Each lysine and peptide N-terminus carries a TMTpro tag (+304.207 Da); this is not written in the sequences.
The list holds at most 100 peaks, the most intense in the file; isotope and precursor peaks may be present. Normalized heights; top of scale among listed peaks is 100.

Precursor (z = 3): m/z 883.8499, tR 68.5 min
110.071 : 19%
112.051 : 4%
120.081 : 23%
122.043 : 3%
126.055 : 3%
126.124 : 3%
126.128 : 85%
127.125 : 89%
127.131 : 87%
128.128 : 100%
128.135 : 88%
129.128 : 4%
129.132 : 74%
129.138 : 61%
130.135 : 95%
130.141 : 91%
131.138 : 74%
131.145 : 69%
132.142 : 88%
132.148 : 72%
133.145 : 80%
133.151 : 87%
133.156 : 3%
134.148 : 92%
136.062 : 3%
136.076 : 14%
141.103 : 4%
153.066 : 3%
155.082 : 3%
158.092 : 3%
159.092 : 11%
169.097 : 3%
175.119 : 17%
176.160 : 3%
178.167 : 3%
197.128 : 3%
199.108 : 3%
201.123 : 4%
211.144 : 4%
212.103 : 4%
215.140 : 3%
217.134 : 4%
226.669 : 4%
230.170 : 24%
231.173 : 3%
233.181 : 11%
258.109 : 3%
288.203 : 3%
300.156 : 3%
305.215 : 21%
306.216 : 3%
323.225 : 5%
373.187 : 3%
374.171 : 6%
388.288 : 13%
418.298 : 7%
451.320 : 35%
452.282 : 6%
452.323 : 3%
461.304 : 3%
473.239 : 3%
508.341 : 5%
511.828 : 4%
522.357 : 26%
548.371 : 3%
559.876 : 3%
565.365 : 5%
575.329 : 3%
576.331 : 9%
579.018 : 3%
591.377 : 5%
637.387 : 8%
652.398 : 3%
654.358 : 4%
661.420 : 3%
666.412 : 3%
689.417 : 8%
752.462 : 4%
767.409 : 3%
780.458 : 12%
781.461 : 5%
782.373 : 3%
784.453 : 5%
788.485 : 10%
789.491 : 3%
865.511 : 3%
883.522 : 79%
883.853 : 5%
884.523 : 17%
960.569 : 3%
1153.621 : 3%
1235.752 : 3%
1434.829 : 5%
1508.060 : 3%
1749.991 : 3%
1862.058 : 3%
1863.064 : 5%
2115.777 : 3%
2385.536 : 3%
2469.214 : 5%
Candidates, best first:
1. GVDLVLNSLAEEKLQASVR	90%
Elemental formula: C104[13C]14H203N27[15N]4O36
Theoretical neutral mass: 2648.5358 Da
Precursor mass error: -3.0 ppm
Share of listed intensity explained: 75%
Bond coverage: 6 of 18
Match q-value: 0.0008
From protein: Fatty acid synthase (FASN, P49327)
Residues whose order the peaks leave open: G1-V2, L6-L9, A10-V18
What each peak is: [(126.124, "reporter ion"), (126.128, "reporter ion"), (127.125, "reporter ion"), (127.131, "reporter ion"), (128.128, "reporter ion"), (128.135, "reporter ion"), (129.128, "reporter ion"), (129.132, "reporter ion"), (129.138, "reporter ion"), (130.135, "reporter ion"), (130.141, "reporter ion"), (131.138, "reporter ion"), (131.145, "reporter ion"), (132.142, "reporter ion"), (132.148, "reporter ion"), (133.145, "reporter ion"), (133.151, "reporter ion"), (133.156, "reporter ion"), (134.148, "reporter ion"), (158.092, "y1-NH3"), (175.119, "y1"), (305.215, "intact tag"), (306.216, "intact tag iso1"), (461.304, "b2"), (576.331, "b3"), (661.420, "a4"), (689.417, "b4"), (788.485, "b5"), (789.491, "b5 iso1"), (883.853, "precursor(3+)"), (1434.829, "y10"), (1862.058, "y14"), (1863.064, "y14 iso1")]

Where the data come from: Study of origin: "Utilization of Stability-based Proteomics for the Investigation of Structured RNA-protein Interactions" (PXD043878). Material from Homo sapiens was analysed. The proteins had been digested by trypsin. Tandem mass spectra were obtained on Orbitrap Exploris 480 by means of HCD fragmentation.